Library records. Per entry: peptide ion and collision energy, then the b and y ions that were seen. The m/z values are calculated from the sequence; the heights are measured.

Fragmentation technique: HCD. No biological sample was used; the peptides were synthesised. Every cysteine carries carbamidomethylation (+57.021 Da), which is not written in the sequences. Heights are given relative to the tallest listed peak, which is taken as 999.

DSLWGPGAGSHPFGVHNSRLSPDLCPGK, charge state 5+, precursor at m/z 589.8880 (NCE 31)
147.11;182 = y1
203.07;302 = b2
204.13;122 = y2
301.19;999 = y3
316.15;124 = b3
461.22;122 = y4
494.25;78 = y13+++
502.23;95 = b4
559.25;79 = b5
574.30;232 = y5
595.30;51 = y16+++
615.32;27 = y11++
627.65;627 = y17+++
672.34;106 = y12++
673.34;73 = y18+++
702.35;46 = y19+++
721.36;301 = y20+++
740.87;168 = y13++
745.04;236 = y21+++
764.04;990 = y22+++
786.38;83 = y7
790.40;66 = y14++
791.38;108 = b23+++
796.39;406 = y23+++
815.40;499 = y24+++
818.91;241 = y15++
858.90;76 = b17++
873.41;33 = y8
877.43;23 = y25+++
892.45;157 = y16++
940.98;622 = y17++
1009.50;24 = y18++
1065.47;20 = b11
1081.53;39 = y20++

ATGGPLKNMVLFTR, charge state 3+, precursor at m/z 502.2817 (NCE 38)
173.09;173 = b2
175.12;309 = y1
276.17;122 = y2
423.24;489 = y3
497.27;22 = b6
504.79;34 = y8++
536.32;999 = y4
609.85;29 = y10++
625.37;79 = b7
635.39;300 = y5
638.37;26 = y11++
666.88;91 = y12++
717.40;28 = y13++
739.41;147 = b8
766.43;227 = y6
870.45;97 = b9
880.47;453 = y7
1008.57;246 = y8
1121.65;36 = y9

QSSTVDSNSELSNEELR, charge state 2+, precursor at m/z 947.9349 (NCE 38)
175.12;595 = y1
216.10;421 = b2
288.20;644 = y2
303.13;136 = b3
404.18;83 = b4
417.25;340 = y3
546.29;138 = y4
660.33;262 = y5
747.36;785 = y6
860.45;848 = y7
989.49;377 = y8
1076.52;647 = y9
1190.56;436 = y10
1277.60;999 = y11
1392.62;890 = y12
1491.69;161 = y13
1592.74;88 = y14
1679.77;35 = y15

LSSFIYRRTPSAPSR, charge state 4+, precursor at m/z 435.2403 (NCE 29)
175.12;12 = y1
180.11;1 = y3++
201.12;14 = b2
307.67;3 = y6++
359.20;6 = y3
397.55;1 = y10+++
430.24;4 = y4
435.25;24 = y11+++
436.24;4 = y8++
484.27;17 = y12+++
513.28;280 = y13+++
514.29;11 = y9++
517.27;3 = y5
521.95;2 = b14+++
542.29;999 = y14+++
595.82;2 = y10++
614.33;13 = y6
715.37;4 = y7

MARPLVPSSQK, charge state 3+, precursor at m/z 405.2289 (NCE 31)
147.11;77 = y1
203.08;12 = b2
228.62;16 = b4++
273.65;438 = y5++
275.17;46 = y2
285.17;46 = b5++
334.70;13 = b6++
359.19;150 = b3
362.20;160 = y3
449.24;291 = y4
456.24;32 = b4
506.30;10 = y9++
541.82;52 = y10++
546.29;672 = y5
569.32;999 = b5
668.39;210 = b6
855.49;7 = y8

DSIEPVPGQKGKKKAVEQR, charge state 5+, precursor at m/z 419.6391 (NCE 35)
175.12;193 = y1
203.07;82 = b2
303.18;206 = y2
316.15;82 = b3
348.55;5 = y9+++
365.71;64 = y6++
391.25;6 = y10+++
429.76;54 = y7++
432.22;96 = y3
433.93;6 = y11+++
445.19;125 = b4
452.94;135 = y12+++
455.59;7 = b13+++
485.29;999 = y13+++
493.81;12 = y8++
518.31;39 = y14+++
522.32;82 = y9++
526.27;20 = b10++
531.29;130 = y4
542.25;80 = b5
550.67;13 = y15+++
586.37;90 = y10++
602.33;249 = y5
650.40;22 = y11++
678.91;198 = y12++
727.43;56 = y13++
730.42;102 = y6
858.52;32 = y7
986.61;7 = y8
1043.63;23 = y9

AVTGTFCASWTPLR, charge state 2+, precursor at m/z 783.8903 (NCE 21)
171.11;116 = b2
175.12;48 = y1
272.16;102 = b3
288.20;5 = y2
329.18;30 = b4
385.26;602 = y3
430.23;139 = b5
486.30;483 = y4
569.28;28 = y9++
577.30;110 = b6
619.80;21 = y10++
648.31;74 = y11++
672.38;187 = y5
698.84;999 = y12++
737.33;79 = b7
748.37;33 = y13++
759.41;327 = y6
808.37;101 = b8
830.45;238 = y7
895.40;73 = b9
990.48;436 = y8
1081.48;130 = b10
1137.55;321 = y9
1182.52;177 = b11
1238.60;93 = y10
1295.62;133 = y11
1392.66;27 = b13
1396.67;102 = y12

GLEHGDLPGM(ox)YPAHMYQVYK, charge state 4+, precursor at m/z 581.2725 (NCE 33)
147.11;601 = y1
171.11;210 = b2
219.11;103 = b4++
310.18;320 = y2
409.24;97 = y3
437.21;194 = b4
484.74;192 = y7++
534.25;795 = y13+++
537.30;174 = y4
568.78;512 = y9++
609.26;999 = b6
650.31;363 = y10++
700.37;287 = y5
722.35;953 = b7
723.83;264 = y11++
752.34;444 = y12++
800.87;372 = y13++
831.41;243 = y6
876.42;210 = b9
1136.56;305 = y9

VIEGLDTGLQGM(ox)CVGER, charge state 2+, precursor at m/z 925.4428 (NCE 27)
175.12;157 = y1
213.16;447 = b2
304.16;61 = y2
342.20;116 = b3
361.18;587 = y3
399.22;429 = b4
460.25;116 = y4
512.31;155 = b5
561.76;11 = y10++
612.28;59 = y11++
620.28;254 = y5
627.33;170 = b6
669.79;59 = y12++
726.33;43 = y13++
728.38;145 = b7
754.85;143 = y14++
767.32;75 = y6
785.40;166 = b8
819.37;306 = y15++
824.34;999 = y7
875.91;93 = y16++
898.49;128 = b9
952.40;706 = y8
1026.55;99 = b10
1065.48;207 = y9
1083.57;37 = b11
1122.50;752 = y10
1223.55;555 = y11
1230.60;31 = b12
1338.58;774 = y12
1390.63;18 = b13
1451.66;83 = y13
1489.70;35 = b14
1508.68;255 = y14
1637.73;189 = y15

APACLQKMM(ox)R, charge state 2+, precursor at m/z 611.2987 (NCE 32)
169.10;291 = b2
175.12;204 = y1
240.13;175 = b3
400.16;68 = b4
491.74;249 = y7++
527.25;173 = y8++
575.78;999 = y9++
581.29;177 = y4
709.35;263 = y5
822.43;342 = y6
982.46;146 = y7
1053.50;221 = y8

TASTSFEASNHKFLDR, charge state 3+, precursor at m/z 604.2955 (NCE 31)
173.09;589 = b2
175.12;260 = y1
260.12;40 = b3
290.15;29 = y2
403.23;33 = y3
408.23;21 = y6++
508.77;26 = y8++
544.29;172 = y9++
550.30;164 = y4
608.81;274 = y10++
678.39;79 = y5
682.34;346 = y11++
725.86;579 = y12++
776.38;353 = y13++
819.90;999 = y14++
855.42;127 = y15++
929.50;75 = y7
1016.53;95 = y8
1087.56;35 = y9

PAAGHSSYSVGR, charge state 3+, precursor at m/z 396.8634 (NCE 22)
169.10;128 = b2
175.12;35 = y1
209.62;10 = y4++
217.61;384 = b5++
232.14;90 = y2
240.13;9 = b3
261.13;332 = b6++
291.16;75 = y5++
297.16;11 = b4
304.64;296 = b7++
331.21;127 = y3
334.67;18 = y6++
378.19;58 = y7++
386.17;101 = b8++
418.24;562 = y4
429.69;45 = b9++
434.21;197 = b5
446.72;94 = y8++
475.23;99 = y9++
510.75;475 = y10++
546.27;999 = y11++
581.30;507 = y5
608.28;62 = b7
668.34;366 = y6
755.37;244 = y7
771.34;16 = b8
858.37;7 = b9